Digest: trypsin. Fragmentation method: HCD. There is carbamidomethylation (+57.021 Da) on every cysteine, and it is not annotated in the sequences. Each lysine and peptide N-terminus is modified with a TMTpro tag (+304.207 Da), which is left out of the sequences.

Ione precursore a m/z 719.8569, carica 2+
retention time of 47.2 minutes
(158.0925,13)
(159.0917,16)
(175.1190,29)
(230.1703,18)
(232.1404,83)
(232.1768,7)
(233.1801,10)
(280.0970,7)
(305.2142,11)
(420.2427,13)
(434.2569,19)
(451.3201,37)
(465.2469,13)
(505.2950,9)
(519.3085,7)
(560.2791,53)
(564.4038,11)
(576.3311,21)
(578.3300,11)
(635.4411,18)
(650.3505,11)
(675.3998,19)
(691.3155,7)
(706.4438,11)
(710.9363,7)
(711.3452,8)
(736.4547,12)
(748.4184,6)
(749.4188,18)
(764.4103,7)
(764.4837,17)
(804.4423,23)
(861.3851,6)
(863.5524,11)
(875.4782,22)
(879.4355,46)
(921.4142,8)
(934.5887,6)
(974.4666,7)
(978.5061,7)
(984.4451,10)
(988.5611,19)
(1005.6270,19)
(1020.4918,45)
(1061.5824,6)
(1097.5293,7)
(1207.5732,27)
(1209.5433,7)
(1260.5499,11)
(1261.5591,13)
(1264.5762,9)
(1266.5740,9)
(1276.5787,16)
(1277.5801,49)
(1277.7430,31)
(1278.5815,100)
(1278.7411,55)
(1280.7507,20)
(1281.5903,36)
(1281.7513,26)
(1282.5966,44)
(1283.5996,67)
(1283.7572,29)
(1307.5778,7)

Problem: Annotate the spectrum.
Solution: y1 175.1190, y2 232.1404, y5 560.2791, y7 861.3851, y8 974.4666, b1 465.2469, b2 578.3300, b3 764.4103, b4 879.4355, b5 978.5061, b7 1207.5732, y1-NH3 158.0925, prec-NH3^2 711.3452, immonium W 159.0917, tag ion 305.2142

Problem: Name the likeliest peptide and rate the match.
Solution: CLWDVNDGR (prob. 99%)

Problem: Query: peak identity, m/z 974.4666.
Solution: The annotation at m/z 974.4666 is y8, which stands for the last 8 residues (LWDVNDGR), charge 1+.

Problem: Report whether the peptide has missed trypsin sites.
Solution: There are none.